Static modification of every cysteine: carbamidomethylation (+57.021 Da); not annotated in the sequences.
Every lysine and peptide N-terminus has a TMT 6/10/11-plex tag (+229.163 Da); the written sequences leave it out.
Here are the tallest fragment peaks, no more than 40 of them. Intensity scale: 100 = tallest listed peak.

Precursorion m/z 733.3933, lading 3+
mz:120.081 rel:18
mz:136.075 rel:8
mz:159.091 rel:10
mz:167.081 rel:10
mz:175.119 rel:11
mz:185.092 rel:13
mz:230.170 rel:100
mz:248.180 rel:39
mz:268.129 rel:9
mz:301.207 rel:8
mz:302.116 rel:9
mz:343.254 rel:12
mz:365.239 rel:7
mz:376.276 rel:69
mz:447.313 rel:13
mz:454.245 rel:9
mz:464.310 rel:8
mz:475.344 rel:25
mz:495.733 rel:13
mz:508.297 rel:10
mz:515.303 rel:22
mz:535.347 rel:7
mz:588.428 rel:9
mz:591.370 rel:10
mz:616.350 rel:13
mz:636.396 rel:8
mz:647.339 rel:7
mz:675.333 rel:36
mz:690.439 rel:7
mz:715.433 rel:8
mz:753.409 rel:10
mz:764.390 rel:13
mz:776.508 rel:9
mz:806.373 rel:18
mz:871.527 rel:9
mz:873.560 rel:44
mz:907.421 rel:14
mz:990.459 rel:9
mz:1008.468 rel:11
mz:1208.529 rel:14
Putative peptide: AVDCMTTMSVPSTLVK
Match probability: 99%
Modifications: only the fixed ones
Molecular formula: C88[13C]8H166N20[15N]2O29S3
Theoretical neutral mass: 2197.1562 Da
Precursor mass error: +0.8 ppm
Share of listed intensity explained: 62%
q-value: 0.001
Order not shown by the fragments: V2-D3, M8-V10, S12-T13
Peak assignments:
167.08	internal PS-H2O
185.09	internal PS
230.17	tag ion
301.21	b1
376.28	y1
475.34	y2
515.30	b3
588.43	y3
647.34	a4
675.33	b4
776.51	y5
806.37	b5
873.56	y6
907.42	b6
990.46	b7-H2O
1008.47	b7
1208.53	b9-H2O

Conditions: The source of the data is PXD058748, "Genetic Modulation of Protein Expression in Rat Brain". Source species: Rattus norvegicus. Sample details: material: whole brain. Protein digestion was performed with trypsin. The measurements used Orbitrap Fusion as the mass spectrometer and HCD for fragmentation.